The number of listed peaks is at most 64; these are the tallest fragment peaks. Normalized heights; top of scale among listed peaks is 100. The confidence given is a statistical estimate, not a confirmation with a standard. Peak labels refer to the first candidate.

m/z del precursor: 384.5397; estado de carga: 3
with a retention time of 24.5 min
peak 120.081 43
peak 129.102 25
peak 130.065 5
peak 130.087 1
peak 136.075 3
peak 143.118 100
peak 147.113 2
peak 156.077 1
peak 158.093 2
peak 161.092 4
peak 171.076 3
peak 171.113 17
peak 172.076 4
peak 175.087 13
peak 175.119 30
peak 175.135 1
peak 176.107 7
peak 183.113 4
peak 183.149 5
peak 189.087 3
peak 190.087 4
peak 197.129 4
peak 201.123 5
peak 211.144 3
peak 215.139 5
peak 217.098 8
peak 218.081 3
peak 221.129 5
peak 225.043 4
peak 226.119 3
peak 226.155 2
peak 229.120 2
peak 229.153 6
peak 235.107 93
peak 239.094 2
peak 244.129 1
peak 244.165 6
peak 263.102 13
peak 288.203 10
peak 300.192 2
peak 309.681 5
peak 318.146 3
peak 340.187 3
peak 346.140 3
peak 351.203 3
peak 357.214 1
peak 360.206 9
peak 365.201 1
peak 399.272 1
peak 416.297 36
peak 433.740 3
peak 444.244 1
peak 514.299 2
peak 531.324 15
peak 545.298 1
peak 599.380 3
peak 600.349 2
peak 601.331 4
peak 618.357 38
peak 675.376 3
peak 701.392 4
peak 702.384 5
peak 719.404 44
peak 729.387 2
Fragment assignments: a2 (143.118), int(DF-CO) (235.107), y6 (719.404), imm F (120.081), y5 (618.357), y3 (416.297), y1 (175.119), b2 (171.113), y4 (531.324), int(DF) (263.102), y2 (288.203), y6²⁺ (360.206), y5²⁺ (309.681), int(LD-CO) (201.123), y6-NH3 (702.384), y6-H2O (701.392), y5-NH3 (601.331), int(TS-CO) (161.092), y7²⁺ (433.740), int(TS-H2O) (171.076), int(TS) (189.087), y6-H2O²⁺ (351.203), y1-NH3 (158.093), int(LD) (229.120), y5-H2O (600.349), y4-NH3 (514.299), int(DK) (244.129), y3-NH3 (399.272), int(SDKL) (444.244), int(DKL) (357.214)
Best hit: GLDFTSDKLR
How sure: 99%
Modifications: none
Elemental formula: C50H82N14O17
Monoisotopic mass: 1150.5982 Da
Matched intensity: 77%
Source protein: Small ribosomal subunit protein eS1 (RPS1, A0A177DKQ3)
Precursor neutral mass: 1150.597 Da
Peptide ends: one end was not made by the enzyme
Order taken from the database: G1-L2

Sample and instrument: The sample: organism: Alternaria alternata; material: resting conidia. For digestion, trypsin was used. Mass spectrometer: Q Exactive.